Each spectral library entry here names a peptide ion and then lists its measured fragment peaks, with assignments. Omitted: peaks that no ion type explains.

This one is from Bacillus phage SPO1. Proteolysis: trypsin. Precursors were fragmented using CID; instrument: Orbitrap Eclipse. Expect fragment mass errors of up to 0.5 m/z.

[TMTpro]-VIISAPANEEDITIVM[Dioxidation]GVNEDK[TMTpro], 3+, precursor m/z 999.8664
[
451.2 <32%> <y1>
566.1 <48%> <y2>
630.1 <12%> <b3>
677.1 <10%> <y3-H2O>
695.0 <24%> <y3>
717.2 <9%> <b4>
778.8 <25%> <b12++>
788.2 <56%> <b5>
789.4 <13%> <b5 isotope>
809.2 <79%> <y4>
810.2 <13%> <y4 isotope>
820.3 <39%> <b13-H2O++>
829.1 <17%> <b13++>
885.6 <10%> <b14++>
908.2 <13%> <y5>
935.7 <50%> <b15++>
965.2 <52%> <y6>
966.3 <12%> <y6 isotope>
1016.9 <24%> <b16++>
1045.5 <31%> <b17++>
1094.8 <49%> <b18++>
1105.8 <10%> <y17++>
1128.2 <28%> <y7>
1129.2 <17%> <y7 isotope>
1216.6 <100%> <b20++>
1227.3 <38%> <y8>
1228.3 <22%> <y8 isotope>
1274.3 <10%> <b21++>
1556.5 <28%> <b12>
1557.5 <11%> <b12 isotope>
1770.5 <27%> <b14>
1771.5 <18%> <b14 isotope>
]
Match confidence: 90%